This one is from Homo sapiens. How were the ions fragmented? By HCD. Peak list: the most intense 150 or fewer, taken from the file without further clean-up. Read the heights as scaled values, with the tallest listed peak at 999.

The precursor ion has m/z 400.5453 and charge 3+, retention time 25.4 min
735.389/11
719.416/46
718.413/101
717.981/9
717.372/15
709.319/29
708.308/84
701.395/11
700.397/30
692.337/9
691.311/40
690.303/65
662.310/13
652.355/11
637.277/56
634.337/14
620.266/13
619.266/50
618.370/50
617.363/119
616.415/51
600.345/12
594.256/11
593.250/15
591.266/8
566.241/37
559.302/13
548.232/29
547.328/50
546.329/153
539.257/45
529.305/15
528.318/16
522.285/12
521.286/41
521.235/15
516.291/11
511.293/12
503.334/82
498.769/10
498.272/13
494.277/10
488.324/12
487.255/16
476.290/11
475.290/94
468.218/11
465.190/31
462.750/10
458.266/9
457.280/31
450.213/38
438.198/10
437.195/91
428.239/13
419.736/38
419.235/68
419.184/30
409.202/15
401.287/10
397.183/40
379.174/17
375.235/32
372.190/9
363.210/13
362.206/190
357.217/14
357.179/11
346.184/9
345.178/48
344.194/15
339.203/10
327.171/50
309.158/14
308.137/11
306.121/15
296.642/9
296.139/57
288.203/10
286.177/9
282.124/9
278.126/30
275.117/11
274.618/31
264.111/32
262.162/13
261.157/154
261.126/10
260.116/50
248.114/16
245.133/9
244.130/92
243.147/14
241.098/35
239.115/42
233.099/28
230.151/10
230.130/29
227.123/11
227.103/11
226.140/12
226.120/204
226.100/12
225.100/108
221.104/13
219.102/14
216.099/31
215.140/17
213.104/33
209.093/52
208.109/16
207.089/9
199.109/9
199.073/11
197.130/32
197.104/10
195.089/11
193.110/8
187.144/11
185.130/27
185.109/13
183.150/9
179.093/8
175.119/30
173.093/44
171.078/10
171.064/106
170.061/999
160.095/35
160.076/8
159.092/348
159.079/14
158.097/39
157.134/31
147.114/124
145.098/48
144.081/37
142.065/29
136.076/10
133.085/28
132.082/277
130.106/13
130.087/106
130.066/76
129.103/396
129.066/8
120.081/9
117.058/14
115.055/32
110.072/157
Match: WASHTAALTNK (secure)
Chemical formula: C53H82N16O16
Calculated mass: 1198.6095 Da
Precursor error: +3.8 ppm
Intensity explained: 41%
Cleavages seen: 8 of 10
Order taken from the database: W1-S3
What each peak is: 147.114 [y1], 261.157 [y2], 362.206 [y3], 475.290 [y4], 546.329 [y5], 617.363 [y6], 718.413 [y7], 428.239 [y8++], 129.103 [y1-H2O], 130.087 [y1-NH3], 243.147 [y2-H2O], 244.130 [y2-NH3], 344.194 [y3-H2O], 345.178 [y3-NH3], 173.093 [y3-NH3++], 457.280 [y4-H2O], 458.266 [y4-NH3], 528.318 [y5-H2O], 529.305 [y5-NH3], 700.397 [y7-H2O], 419.235 [y8-H2O++], 462.750 [y9-H2O++], 498.272 [y10-H2O++], 230.130 [a2], 278.126 [int ASH-H2O], 286.177 [int ALT], 296.139 [int ASH], 357.217 [int TAAL], 397.183 [int ASHT], 110.072 [imm H], 159.092 [imm W], 130.106 [y1-H2O iso1], 160.095 [imm W iso1], 245.133 [y2-NH3 iso1], 262.162 [y2 iso1], 346.184 [y3-NH3 iso1], 363.210 [y3 iso1], 419.736 [y8-H2O++ iso1], 476.290 [y4 iso1], 547.328 [y5 iso1], 618.370 [y6 iso1], 701.395 [y7-H2O iso1], 719.416 [y7 iso1]